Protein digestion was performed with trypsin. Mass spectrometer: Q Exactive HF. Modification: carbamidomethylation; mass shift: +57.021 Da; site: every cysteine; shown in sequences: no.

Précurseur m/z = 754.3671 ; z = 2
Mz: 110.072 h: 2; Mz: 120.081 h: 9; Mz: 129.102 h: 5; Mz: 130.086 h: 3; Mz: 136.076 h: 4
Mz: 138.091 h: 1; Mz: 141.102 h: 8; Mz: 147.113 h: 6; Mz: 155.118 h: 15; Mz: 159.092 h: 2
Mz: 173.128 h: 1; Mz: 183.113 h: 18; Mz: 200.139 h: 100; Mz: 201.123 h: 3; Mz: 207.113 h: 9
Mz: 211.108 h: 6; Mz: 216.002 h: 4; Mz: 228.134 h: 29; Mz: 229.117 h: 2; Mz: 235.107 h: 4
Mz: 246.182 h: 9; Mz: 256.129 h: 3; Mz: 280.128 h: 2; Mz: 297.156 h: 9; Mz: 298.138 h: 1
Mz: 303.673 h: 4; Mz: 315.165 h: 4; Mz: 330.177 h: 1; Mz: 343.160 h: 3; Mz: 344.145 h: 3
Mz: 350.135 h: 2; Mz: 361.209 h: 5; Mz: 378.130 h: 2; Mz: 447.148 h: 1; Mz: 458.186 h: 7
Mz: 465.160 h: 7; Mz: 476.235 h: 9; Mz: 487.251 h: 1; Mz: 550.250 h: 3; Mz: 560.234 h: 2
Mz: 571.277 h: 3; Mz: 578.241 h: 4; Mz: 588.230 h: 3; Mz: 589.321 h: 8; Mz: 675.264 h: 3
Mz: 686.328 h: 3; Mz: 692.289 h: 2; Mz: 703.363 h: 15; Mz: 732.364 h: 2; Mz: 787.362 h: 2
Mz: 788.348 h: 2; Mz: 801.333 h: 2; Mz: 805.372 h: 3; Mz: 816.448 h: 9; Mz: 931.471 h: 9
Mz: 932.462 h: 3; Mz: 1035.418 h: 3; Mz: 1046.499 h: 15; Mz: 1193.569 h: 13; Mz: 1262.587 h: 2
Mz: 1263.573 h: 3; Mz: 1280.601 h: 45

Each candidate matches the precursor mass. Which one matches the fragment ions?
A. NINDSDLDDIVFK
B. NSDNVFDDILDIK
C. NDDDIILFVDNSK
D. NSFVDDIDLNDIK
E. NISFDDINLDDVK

E (NISFDDINLDDVK).

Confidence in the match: 99%
Interpreted peaks:
- 200.139: a2
- 1280.601: y11
- 228.134: b2
- 183.113: int. IS-H2O
- 1046.499: y9
- 703.363: y6
- 1193.569: y10
- 207.113: int. SF-CO
- 120.081: imm(F)
- 246.182: y2
- 931.471: y8
- 476.235: y4
- 297.156: b3-H2O
- 816.448: y7
- 589.321: y5
- 465.160: int. SFDD
- 458.186: int. DDIN
- 147.113: y1
- 211.108: b2-NH3
- 129.102: y1-H2O
- 361.209: y3
- 235.107: int. SF
- 315.165: b3
- 344.145: int. DDI
- 805.372: b7
- 343.160: int. DIN
- 201.123: int. IS
- 1263.573: y11-NH3
- 130.086: y1-NH3
- 675.264: b6-NH3
- 560.234: b5-NH3
- 692.289: b6
- 1262.587: y11-H2O
- 788.348: b7-NH3
- 350.135: int. SFD
- 378.130: int. FDD
- 787.362: b7-H2O
- 229.117: int. DI
- 173.128: int. IS-CO
- 298.138: b3-NH3